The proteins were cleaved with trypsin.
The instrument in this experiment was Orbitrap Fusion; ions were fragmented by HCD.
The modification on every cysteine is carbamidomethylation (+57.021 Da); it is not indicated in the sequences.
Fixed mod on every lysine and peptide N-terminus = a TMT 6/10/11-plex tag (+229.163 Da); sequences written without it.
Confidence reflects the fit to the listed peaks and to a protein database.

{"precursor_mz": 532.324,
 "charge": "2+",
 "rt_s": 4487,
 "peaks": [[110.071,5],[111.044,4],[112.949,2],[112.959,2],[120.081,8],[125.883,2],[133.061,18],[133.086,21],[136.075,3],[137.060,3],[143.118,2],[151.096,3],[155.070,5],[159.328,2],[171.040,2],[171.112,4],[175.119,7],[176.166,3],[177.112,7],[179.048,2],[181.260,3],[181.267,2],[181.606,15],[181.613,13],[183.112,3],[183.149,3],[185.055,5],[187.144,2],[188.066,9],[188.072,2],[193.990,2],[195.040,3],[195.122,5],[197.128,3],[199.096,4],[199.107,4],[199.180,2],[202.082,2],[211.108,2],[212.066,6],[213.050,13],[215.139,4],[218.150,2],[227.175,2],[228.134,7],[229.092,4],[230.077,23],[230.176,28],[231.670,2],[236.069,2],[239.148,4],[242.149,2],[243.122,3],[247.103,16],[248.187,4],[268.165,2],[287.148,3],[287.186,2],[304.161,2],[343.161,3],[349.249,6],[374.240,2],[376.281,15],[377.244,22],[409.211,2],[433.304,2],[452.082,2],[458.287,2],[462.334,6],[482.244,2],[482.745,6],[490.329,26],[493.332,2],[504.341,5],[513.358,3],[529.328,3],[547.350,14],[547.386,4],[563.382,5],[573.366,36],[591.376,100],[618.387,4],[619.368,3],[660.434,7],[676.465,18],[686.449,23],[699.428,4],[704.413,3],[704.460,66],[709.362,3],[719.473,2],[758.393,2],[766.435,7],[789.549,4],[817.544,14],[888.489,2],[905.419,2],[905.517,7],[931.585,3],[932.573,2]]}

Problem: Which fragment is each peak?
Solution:
mz,ion
133.061,y(1)
247.103,y(2)
377.244,b(1)
490.329,b(2)
591.376,b(3)
704.460,b(4)
817.544,b(5)
931.585,b(6)
229.092,y(2)-H2O
230.077,y(2)-NH3
343.161,y(3)-NH3
573.366,b(3)-H2O
686.449,b(4)-H2O
349.249,a(1)
462.334,a(2)
563.382,a(3)
676.465,a(4)
789.549,a(5)
187.144,internal-IT-CO
197.128,internal-IT-H2O
199.180,internal-II-CO
215.139,internal-IT
227.175,internal-II
228.134,internal-IN
120.081,F immonium

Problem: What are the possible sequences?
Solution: FITIINN
Confidence: highly likely

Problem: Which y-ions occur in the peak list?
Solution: y1 and y2.

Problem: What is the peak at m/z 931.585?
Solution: The annotation at m/z 931.585 is b(6), which stands for the first 6 residues (FITIIN), charge 1+.

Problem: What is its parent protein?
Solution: Dihydrolipoyllysine-residue acetyltransferase component of pyruvate dehydrogenase complex (aceF, P06959), residues 614 to 620.